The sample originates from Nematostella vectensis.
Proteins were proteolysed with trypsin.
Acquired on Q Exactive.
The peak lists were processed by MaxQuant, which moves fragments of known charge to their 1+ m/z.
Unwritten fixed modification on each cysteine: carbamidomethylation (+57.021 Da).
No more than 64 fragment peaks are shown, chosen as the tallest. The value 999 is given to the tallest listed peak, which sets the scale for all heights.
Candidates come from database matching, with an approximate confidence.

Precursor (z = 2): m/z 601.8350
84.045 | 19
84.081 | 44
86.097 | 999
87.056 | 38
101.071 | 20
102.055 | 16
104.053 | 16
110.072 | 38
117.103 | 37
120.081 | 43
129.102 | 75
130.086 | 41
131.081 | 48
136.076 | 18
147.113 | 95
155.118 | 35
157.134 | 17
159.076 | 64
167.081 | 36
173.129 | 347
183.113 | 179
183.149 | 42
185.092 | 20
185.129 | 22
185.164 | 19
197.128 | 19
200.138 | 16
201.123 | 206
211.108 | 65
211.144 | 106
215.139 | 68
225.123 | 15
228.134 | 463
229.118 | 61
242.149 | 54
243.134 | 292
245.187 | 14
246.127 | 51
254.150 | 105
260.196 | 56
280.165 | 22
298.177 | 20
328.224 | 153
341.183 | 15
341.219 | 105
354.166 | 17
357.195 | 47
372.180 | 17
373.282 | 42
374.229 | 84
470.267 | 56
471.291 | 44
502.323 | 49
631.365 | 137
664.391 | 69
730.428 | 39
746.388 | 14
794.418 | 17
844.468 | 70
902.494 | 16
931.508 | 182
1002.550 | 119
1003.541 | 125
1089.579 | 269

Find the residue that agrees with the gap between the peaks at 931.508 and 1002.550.
Difference 71.042, in line with alanine (A) (residue mass 71.037).

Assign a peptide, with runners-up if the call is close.
ISASNVEEILK
P(correct): 99%

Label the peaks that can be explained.
84.045 = imm. E-H2O | 84.081 = imm. K-NH3 | 86.097 = imm. L/I | 87.056 = imm. N | 102.055 = imm. E | 129.102 = y1-H2O | 130.086 = y1-NH3 | 131.081 = int(SA-CO) | 147.113 = y1 | 159.076 = int(SA) | 173.129 = a2 | 183.113 = b2-H2O | 201.123 = b2 | 211.108 = int(VE-H2O) | 215.139 = int(EI-CO) | 225.123 = int(EI-H2O) | 229.118 = int(VE) | 243.134 = int(EI) | 254.150 = b3-H2O | 260.196 = y2 | 341.183 = b4-H2O | 373.282 = y3 | 502.323 = y4 | 631.365 = y5 | 730.428 = y6 | 931.508 = y8 | 1002.550 = y9 | 1089.579 = y10

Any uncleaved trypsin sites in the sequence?
No missed cleavages.

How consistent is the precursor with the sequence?
The calculated m/z equals 601.8350; accordingly, the error equals 0.0 ppm.

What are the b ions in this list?
b2.